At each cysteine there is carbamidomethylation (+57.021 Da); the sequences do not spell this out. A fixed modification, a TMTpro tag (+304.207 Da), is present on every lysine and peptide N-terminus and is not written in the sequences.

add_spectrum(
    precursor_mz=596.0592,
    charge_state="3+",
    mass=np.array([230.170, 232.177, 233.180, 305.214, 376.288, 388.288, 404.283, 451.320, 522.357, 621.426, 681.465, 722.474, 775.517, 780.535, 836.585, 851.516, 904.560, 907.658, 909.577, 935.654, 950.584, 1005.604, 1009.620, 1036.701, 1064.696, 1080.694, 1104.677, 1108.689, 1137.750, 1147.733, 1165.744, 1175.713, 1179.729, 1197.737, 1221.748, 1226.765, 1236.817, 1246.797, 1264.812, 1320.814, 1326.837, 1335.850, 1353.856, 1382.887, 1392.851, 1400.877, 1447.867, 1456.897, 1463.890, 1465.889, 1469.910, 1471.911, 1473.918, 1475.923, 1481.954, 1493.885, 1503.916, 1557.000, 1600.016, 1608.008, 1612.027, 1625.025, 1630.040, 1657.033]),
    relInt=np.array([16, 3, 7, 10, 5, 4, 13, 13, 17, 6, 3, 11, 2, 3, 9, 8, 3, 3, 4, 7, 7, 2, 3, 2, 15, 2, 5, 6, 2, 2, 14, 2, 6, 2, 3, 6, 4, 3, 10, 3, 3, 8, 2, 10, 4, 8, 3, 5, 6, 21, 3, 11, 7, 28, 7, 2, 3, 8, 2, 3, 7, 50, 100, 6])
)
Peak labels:
* 451.320 = y1 +K
* 522.357 = y2 +A
* 621.426 = y3 +V
* 722.474 = y4 +T
* 851.516 = y5 +E
* 950.584 = y6 +V
* 1382.887 = y7 +K
* 404.283 = b1 +V
* 836.585 = b2 +K
* 935.654 = b3 +V
* 1064.696 = b4 +E
* 1165.744 = b5 +T
* 1264.812 = b6 +V
* 1335.850 = b7 +A
* 1147.733 = b5-H2O
* 1246.797 = b6-H2O
* 376.288 = a1
* 907.658 = a3
* 1036.701 = a4
* 1137.750 = a5
* 1236.817 = a6
* 305.214 = intact tag
First choice: VKVETVAK (confidence 0.99)
Chemical formula: C63[13C]21H147N13[15N]6O21 | Calculated monoisotopic mass: 1785.1546 Da | Precursor mass error: +0.7 ppm | Backbone bonds with an ion: 7 of 7 | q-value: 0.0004 | Residues the ladder does not order: none

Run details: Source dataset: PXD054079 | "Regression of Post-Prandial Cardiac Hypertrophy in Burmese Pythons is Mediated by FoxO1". The sample was prepared from Python bivittatus. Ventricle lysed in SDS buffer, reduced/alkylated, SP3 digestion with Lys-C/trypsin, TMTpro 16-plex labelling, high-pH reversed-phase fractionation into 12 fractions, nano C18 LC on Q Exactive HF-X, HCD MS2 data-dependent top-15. The protease here was trypsin. The data come from Q Exactive HF-X. Charge deconvolution was applied to those fragments whose charge was readable.